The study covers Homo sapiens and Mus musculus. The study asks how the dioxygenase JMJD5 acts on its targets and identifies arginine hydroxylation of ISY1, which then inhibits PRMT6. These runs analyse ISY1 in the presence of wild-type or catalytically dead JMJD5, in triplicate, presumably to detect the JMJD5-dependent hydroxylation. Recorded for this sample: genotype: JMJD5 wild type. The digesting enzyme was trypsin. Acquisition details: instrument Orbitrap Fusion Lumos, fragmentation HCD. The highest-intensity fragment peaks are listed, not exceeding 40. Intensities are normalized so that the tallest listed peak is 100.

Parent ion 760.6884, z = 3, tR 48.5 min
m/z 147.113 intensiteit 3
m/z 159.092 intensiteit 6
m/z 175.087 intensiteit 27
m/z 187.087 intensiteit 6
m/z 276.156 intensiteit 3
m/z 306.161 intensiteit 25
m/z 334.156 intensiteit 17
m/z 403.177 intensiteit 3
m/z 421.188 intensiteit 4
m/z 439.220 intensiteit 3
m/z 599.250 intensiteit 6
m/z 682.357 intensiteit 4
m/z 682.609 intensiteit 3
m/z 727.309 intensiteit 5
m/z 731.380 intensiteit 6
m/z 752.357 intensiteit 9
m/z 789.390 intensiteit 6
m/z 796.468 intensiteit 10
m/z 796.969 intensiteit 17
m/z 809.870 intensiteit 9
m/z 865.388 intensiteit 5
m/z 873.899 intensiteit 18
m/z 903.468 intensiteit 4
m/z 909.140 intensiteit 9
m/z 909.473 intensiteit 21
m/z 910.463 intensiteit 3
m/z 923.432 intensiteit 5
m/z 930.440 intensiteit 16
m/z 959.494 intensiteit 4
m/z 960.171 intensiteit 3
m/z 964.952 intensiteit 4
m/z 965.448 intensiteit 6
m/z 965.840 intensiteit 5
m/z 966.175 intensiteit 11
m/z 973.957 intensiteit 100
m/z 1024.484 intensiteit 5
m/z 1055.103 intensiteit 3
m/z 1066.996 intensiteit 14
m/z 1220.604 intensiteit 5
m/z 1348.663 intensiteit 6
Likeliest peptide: FWSLQDYFRNPVQC(+57.02)YEK - 0.99
Formula: C106H146N26O29S; Backbone bonds with an ion: 12 of 16; Observed mass: 2279.043 Da
Explained peaks: y1 = 147.11, Imm-W = 159.09, y2 = 276.16, a2 = 306.16, b2 = 334.16, b3-H2O = 403.18, b3 = 421.19, y3 = 439.22, y4 = 599.25, y5 = 727.31, y11++ = 752.36, y12++ = 809.87, y13-NH3++ = 865.39, y13++ = 873.90, y7 = 923.43, y14++ = 930.44, y15-H2O++ = 964.95, y15-NH3++ = 965.45, y15++ = 973.96, y16++ = 1067.00